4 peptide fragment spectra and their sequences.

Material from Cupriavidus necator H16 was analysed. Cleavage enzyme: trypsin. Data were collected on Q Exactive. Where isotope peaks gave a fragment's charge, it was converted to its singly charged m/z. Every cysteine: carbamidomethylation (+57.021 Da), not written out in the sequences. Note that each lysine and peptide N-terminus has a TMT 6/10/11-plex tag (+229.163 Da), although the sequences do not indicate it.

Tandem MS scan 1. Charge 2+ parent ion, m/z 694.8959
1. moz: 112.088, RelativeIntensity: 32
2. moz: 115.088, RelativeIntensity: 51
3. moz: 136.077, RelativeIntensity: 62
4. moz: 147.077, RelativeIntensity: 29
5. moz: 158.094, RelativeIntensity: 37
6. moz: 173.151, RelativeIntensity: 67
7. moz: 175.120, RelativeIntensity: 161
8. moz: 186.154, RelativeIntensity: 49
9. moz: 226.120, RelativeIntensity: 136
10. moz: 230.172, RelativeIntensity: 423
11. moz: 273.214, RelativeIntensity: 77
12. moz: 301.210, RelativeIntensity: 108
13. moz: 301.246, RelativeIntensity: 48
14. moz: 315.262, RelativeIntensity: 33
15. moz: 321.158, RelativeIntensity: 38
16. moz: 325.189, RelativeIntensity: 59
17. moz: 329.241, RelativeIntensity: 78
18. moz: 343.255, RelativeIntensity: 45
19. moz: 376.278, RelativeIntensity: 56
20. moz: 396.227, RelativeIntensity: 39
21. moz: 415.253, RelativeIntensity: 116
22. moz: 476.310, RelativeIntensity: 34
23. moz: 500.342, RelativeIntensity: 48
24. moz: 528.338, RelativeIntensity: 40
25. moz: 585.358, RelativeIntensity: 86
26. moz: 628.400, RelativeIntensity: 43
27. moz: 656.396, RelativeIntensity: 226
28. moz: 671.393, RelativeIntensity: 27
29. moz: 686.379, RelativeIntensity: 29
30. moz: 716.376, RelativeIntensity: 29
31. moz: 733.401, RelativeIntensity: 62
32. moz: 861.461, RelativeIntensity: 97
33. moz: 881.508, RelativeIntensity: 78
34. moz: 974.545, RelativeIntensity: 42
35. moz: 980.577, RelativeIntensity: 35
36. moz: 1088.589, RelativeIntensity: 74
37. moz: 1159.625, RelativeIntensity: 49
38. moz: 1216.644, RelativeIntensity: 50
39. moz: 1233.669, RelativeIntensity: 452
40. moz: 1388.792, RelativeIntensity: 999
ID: ANIGAPQVAYR, 0.99
Mods: only the fixed ones
Intensity explained: 74%
Marked peaks: 1388.792 -> prec+, 230.172 -> cleaved tag, 656.396 -> b5+, 175.120 -> y1+, 226.120 -> internal GAP, 415.253 -> b2+, 301.210 -> b1+, 861.461 -> y8+, 585.358 -> b4+, 881.508 -> b7+, 273.214 -> a1+, 1088.589 -> y10+, 733.401 -> y6+, 136.077 -> imm Y, 325.189 -> internal PQV, 500.342 -> a3+, 628.400 -> a5+, 974.545 -> y9+, 528.338 -> b3+, 396.227 -> internal APQV, 321.158 -> y2-NH3+, 158.094 -> y1-NH3+, 980.577 -> b8+, 112.088 -> imm R-NH3, 716.376 -> y6-NH3+

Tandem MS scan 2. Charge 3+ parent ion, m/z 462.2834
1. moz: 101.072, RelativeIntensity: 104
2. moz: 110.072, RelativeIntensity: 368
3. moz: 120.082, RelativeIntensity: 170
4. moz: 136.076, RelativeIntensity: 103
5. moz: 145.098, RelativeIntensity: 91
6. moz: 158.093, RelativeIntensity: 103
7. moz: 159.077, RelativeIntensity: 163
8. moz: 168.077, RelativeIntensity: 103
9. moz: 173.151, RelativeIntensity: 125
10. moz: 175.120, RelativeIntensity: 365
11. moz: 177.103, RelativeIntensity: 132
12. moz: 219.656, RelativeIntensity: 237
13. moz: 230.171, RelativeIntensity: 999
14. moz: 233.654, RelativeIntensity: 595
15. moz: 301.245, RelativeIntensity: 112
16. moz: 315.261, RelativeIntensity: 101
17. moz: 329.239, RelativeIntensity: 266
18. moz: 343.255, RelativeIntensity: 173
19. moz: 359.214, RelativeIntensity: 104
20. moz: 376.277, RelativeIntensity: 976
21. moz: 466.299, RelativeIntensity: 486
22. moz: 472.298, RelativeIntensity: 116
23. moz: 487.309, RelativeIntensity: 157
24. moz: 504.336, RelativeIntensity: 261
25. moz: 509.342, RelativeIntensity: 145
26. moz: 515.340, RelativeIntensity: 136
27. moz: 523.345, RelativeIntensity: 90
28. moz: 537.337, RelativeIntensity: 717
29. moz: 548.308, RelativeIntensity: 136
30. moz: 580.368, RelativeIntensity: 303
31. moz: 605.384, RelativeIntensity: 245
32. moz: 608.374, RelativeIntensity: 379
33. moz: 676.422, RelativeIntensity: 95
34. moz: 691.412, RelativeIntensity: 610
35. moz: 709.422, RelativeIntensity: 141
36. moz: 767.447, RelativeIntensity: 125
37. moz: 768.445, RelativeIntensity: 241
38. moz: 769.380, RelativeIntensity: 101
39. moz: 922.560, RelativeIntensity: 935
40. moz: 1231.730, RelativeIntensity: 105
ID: VHAATATQK, 0.99
Mods: only the fixed ones
Intensity explained: 61%
Marked peaks: 230.171 -> cleaved tag, 376.277 -> y1+, 537.337 -> b3+, 691.412 -> b5-H2O+, 233.654 -> b2++, 466.299 -> b2+, 608.374 -> b4+, 110.072 -> imm H, 329.239 -> b1+, 504.336 -> y2+, 605.384 -> y3+, 487.309 -> y2-NH3+, 509.342 -> a3+, 709.422 -> b5+, 301.245 -> a1+, 101.072 -> imm Q, 676.422 -> y4+

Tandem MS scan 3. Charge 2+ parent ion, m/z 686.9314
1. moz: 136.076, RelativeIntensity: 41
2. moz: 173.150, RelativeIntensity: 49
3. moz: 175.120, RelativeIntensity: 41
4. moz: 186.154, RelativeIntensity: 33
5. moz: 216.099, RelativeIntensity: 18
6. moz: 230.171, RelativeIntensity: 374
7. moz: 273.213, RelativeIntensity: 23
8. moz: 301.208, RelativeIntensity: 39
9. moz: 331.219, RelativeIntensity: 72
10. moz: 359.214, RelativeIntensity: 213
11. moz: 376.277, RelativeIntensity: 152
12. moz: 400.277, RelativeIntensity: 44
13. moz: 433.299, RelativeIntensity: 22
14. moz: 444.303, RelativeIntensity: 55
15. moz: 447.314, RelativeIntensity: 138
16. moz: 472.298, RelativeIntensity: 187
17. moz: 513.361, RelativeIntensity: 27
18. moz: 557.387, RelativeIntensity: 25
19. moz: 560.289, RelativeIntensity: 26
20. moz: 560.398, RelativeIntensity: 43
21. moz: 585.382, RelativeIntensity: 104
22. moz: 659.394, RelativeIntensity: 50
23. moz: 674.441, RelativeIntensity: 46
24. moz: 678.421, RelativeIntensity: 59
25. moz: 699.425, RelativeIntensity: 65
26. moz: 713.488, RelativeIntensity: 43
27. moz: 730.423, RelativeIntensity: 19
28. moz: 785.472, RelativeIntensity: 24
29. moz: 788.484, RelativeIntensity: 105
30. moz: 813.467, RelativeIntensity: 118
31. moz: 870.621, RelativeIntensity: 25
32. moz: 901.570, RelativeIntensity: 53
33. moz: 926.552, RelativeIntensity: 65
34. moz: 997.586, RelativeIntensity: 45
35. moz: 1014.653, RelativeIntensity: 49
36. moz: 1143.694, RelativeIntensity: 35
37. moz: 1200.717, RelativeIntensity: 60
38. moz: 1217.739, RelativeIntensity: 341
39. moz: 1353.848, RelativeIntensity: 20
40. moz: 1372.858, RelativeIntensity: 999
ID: ELINNIAK, 0.99
Mods: only the fixed ones
Intensity explained: 76%
Marked peaks: 1372.858 -> prec+, 230.171 -> cleaved tag, 359.214 -> b1+, 472.298 -> b2+, 376.277 -> y1+, 447.314 -> y2+, 813.467 -> b5+, 788.484 -> y5+, 585.382 -> b3+, 331.219 -> a1+, 699.425 -> b4+, 926.552 -> b6+, 678.421 -> prec-NH3++, 444.303 -> a2+, 901.570 -> y6+, 1014.653 -> y7+, 674.441 -> y4+, 997.586 -> b7+, 560.398 -> y3+, 557.387 -> a3+, 785.472 -> a5+

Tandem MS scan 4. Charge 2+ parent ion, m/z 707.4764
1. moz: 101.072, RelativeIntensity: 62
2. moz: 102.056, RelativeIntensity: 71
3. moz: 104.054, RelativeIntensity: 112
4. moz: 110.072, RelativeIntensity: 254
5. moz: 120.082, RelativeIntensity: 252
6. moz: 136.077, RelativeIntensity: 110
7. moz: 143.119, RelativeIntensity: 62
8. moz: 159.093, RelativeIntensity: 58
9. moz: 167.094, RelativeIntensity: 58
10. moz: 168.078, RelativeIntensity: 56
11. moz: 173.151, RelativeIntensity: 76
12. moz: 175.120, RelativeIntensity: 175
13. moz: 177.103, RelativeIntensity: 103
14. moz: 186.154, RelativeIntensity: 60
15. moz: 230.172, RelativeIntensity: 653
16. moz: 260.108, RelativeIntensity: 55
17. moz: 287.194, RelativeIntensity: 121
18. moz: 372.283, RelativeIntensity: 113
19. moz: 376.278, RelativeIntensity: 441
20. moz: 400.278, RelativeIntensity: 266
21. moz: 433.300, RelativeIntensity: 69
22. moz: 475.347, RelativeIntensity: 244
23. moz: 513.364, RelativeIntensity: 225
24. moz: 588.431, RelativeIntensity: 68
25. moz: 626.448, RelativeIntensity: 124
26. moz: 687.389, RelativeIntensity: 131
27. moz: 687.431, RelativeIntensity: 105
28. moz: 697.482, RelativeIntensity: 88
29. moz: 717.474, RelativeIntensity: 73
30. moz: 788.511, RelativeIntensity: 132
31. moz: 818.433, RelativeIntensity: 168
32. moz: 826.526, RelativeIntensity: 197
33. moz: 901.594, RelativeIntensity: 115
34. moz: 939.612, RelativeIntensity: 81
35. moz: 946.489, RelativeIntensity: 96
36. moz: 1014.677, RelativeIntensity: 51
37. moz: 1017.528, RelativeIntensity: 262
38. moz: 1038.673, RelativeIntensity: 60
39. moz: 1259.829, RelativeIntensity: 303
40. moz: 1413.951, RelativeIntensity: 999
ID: GLILAEIVK, 0.99
Mods: only the fixed ones
Intensity explained: 61%
Marked peaks: 1413.951 -> prec+, 230.172 -> cleaved tag, 376.278 -> y1+, 400.278 -> b2+, 475.347 -> y2+, 513.364 -> b3+, 826.526 -> b6+, 788.511 -> y5+, 626.448 -> b4+, 287.194 -> b1+, 901.594 -> y6+, 372.283 -> a2+, 697.482 -> b5+, 939.612 -> b7+, 717.474 -> y4+, 102.056 -> imm E, 588.431 -> y3+, 1038.673 -> b8+, 1014.677 -> y7+